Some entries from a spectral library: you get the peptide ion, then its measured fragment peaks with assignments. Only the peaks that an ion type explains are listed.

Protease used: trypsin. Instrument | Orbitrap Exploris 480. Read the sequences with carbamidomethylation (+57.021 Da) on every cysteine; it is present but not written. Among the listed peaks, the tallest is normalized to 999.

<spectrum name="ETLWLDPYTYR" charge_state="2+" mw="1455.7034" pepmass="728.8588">
<mz>1113.536 927.456 814.372 699.345 664.341 326.171 213.087 159.092</mz>
<intensity>483 515 491 999 251 168 238 228</intensity>
<label>"y8" "y7" "y6" "y5" "y10^2+" "b3-H2O" "b2-H2O" "W immonium"</label>
</spectrum>
Confidence in the match: 99%